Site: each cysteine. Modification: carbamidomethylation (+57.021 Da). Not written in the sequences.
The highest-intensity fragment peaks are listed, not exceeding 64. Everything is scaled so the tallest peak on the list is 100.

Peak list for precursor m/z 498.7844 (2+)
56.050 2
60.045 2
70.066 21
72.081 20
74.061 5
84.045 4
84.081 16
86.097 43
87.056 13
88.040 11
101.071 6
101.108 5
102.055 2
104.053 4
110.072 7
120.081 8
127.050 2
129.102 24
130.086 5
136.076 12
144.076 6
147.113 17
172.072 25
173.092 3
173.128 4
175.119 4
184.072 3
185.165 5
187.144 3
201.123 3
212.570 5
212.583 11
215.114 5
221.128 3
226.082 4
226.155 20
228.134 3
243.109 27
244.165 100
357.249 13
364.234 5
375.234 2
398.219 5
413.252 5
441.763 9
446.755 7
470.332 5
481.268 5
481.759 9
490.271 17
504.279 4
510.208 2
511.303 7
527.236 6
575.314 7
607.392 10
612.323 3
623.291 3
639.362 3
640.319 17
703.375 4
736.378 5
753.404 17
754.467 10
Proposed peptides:
1. NGAFHIIPK (high, 99%)
Modified residues: none | Calculated mass: 995.5553 Da | Precursor error: -1.0 ppm | Intensity explained: 75% | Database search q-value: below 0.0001 | Measured neutral mass: 995.554 Da | Order not shown by the fragments: none
Assignments: 70.066 (immonium P), 84.081 (immonium K-NH3), 86.097 (immonium L/I), 87.056 (a1), 101.108 (immonium K), 110.072 (immonium H), 120.081 (immonium F), 129.102 (y1-H2O), 130.086 (y1-NH3), 144.076 (a2), 147.113 (y1), 172.072 (b2), 215.114 (a3), 226.082 (b3-NH3), 226.155 (y2-H2O), 243.109 (b3), 244.165 (y2), 357.249 (y3), 364.234 (internal-HII), 398.219 (internal-FHI), 413.252 (y7^2+), 441.763 (y8^2+), 470.332 (y4), 490.271 (precursor-NH3^2+), 510.208 (b5-NH3), 511.303 (internal-FHII), 527.236 (b5), 607.392 (y5), 612.323 (a6), 623.291 (b6-NH3), 640.319 (b6), 736.378 (b7-NH3), 753.404 (b7), 754.467 (y6)

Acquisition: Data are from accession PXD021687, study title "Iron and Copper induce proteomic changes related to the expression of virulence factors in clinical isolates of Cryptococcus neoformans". In terms of species, the sample is from Cryptococcus neoformans VNI. Proteins were digested with trypsin. The instrument was Q Exactive HF.